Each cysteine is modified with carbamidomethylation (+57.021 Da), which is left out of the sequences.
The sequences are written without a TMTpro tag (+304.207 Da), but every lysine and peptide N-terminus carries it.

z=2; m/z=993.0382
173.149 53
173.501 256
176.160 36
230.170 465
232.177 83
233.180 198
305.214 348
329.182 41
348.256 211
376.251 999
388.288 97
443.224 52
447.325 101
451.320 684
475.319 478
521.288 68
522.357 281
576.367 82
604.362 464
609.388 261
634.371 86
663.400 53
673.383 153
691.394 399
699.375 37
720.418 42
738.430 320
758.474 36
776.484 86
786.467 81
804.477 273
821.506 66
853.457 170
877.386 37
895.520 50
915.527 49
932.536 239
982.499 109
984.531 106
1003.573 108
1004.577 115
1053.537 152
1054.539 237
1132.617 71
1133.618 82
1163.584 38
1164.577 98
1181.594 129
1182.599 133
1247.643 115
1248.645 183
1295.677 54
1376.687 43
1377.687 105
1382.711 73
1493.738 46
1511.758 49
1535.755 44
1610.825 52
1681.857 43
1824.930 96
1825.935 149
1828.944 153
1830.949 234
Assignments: 451.320: y1 | 522.357: y2 | 609.388: y3 | 738.430: y4 | 853.457: y5 | 982.499: y6 | 1053.537: y7 | 1181.594: y8 | 376.251: b1 | 475.319: b2 | 604.362: b3 | 691.394: b4 | 804.477: b5 | 932.536: b6 | 1003.573: b7 | 1132.617: b8 | 1247.643: b9 | 1376.687: b10 | 720.418: y4-H2O | 1163.584: y8-H2O | 1164.577: y8-NH3 | 1493.738: y11-NH3 | 673.383: b4-H2O | 786.467: b5-H2O | 348.256: a1 | 447.325: a2 | 576.367: a3 | 663.400: a4 | 776.484: a5 | 984.531: precursor-NH3 2+ | 329.182: SIQ internal | 305.214: whole tag | 1004.577: b7 13C | 1133.618: b8 13C | 1182.599: y8 13C
Rank 1: AVESIQAEDESAK, probability 0.99
Mods: only the fixed ones | Calculated monoisotopic mass: 1984.0610 Da | Bonds covered: 12 of 12 | Protein: E3 ubiquitin-protein transferase MAEA (Maea, Q5RKJ1) | Taxon: Rattus norvegicus | Observed mass: 1984.062 Da | Order not shown by the fragments: none

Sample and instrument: The sample originates from Rattus norvegicus. The sample: material: whole brain. Protease for the digest: trypsin. Acquisition: HCD on Orbitrap Fusion.